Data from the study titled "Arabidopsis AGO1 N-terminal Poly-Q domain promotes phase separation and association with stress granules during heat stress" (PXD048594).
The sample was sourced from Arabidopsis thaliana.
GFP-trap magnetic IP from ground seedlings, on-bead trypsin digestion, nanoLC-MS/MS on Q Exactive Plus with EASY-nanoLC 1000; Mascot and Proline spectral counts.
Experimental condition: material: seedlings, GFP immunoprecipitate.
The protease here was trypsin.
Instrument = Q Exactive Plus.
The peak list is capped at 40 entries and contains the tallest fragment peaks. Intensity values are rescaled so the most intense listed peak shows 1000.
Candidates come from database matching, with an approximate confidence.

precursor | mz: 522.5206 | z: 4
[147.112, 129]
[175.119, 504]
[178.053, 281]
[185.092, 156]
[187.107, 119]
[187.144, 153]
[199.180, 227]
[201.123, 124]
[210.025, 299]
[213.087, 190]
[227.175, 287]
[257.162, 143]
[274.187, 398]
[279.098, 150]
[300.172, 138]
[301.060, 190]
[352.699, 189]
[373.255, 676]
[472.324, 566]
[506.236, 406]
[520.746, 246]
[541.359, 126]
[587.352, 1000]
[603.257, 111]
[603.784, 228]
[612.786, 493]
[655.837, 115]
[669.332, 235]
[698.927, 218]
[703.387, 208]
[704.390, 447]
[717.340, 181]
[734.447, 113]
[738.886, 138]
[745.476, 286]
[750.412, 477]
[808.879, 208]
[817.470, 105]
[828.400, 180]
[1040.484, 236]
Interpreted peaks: y1 at 175.119 | y2 at 274.187 | y3 at 373.255 | y4 at 472.324 | y5 at 587.352 | y6 at 750.412 | b5 at 603.257 | b7 at 828.400 | b9 at 1040.484 | b9++ at 520.746 | b11++ at 612.786 | b12++ at 669.332 | y2-NH3 at 257.162 | b11-H2O++ at 603.784 | PS internal at 185.092 | SI internal at 201.123 | PD internal at 213.087 | YD internal at 279.098
What it could be:
1) MGEREPKPDPSIYDVVVR, 0.99
Chemical formula: C91H147N25O29S
Monoisotopic mass: 2086.0517 Da
Backbone bonds with an ion: 10 of 17
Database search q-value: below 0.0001
Order taken from the database: M1-E5, P6-K7, P8-D9, P10-S11